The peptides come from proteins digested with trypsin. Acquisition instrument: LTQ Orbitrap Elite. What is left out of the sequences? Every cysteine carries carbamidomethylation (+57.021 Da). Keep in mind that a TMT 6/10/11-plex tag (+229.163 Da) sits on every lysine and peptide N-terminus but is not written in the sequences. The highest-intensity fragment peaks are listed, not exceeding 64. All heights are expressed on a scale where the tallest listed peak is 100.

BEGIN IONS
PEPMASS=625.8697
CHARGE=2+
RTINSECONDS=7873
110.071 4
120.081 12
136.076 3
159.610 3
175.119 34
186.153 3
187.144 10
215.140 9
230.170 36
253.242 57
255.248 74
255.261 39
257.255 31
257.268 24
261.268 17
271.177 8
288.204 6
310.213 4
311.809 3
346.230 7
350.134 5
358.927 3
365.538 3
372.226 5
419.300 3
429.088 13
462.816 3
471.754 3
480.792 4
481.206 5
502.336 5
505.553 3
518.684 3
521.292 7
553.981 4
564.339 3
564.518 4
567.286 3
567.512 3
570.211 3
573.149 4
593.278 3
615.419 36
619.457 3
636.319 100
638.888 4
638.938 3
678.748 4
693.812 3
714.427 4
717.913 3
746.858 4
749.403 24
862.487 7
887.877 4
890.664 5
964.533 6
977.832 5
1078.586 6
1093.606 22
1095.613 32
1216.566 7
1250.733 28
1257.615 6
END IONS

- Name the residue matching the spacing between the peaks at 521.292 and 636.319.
  Delta = 115.027; match: aspartate (D) (residue mass 115.027).

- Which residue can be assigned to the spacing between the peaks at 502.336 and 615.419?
  The gap equals 113.083 and corresponds to leucine or isoleucine (L/I), which has a residue mass of 113.084.

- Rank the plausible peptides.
  GSFDIITLR 0.99

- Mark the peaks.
  immonium F = 120.081 | y1 = 175.119 | cleaved tag = 230.170 | y2-NH3 = 271.177 | y2 = 288.204 | a2 = 346.230 | int. SFD = 350.134 | y3-NH3 = 372.226 | y4 = 502.336 | b3 = 521.292 | y5 = 615.419 | b4 = 636.319 | b5 = 749.403 | b6 = 862.487 | p = 1250.733

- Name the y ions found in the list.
  y1, y2, y4 and y5.